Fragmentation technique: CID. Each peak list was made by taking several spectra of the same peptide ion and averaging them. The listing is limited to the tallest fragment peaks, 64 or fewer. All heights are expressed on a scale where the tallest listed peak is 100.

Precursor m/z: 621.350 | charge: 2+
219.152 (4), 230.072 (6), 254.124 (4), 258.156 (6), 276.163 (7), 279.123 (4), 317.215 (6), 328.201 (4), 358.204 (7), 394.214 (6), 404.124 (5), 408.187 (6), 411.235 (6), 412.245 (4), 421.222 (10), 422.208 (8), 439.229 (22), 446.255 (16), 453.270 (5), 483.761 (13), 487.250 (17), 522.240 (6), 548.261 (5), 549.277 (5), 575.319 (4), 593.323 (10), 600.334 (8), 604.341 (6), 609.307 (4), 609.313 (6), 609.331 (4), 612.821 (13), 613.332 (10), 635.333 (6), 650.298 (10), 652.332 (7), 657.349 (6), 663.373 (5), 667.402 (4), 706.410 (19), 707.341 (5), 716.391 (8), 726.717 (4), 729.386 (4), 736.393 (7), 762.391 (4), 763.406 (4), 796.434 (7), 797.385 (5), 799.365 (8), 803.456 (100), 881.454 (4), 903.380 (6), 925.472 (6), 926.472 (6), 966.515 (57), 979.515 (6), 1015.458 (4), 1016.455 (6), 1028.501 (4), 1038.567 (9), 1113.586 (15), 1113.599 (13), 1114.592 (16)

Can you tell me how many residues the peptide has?
Residue count: 10.

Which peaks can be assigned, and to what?
y_3 +LGK at 317.215, y_4 +E at 446.255, y_5 +F at 593.323, y_6 +I at 706.410, y_7 +P at 803.456, y_8 +Y at 966.515, y_8 2+ at 483.761, y_9 +F at 1113.599, b_2 +KF at 276.163, b_3 +Y at 439.229, b_6 +PIF at 796.434, b_7 +E at 925.472, b_8 +L at 1038.567, y_5-H2O at 575.319, b_2-H2O at 258.156, b_3-H2O at 421.222, b_3-NH3 at 422.208, a_3 at 411.235, prec-NH3 2+ at 612.821, int(PIF) at 358.204, int(FYP) at 408.187, int(PIFE) at 487.250, int(PIFEL) at 600.334, int(PIFELG) at 657.349, prec-NH3 2+ isotope at 613.332, b_7 isotope at 926.472, y_9 isotope at 1114.592

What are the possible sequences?
1. KFYPIFELGK (confident, 99%)

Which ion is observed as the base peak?
You are looking at y_7 at m/z 803.456, which corresponds to the last 7 residues (PIFELGK), charge 1+.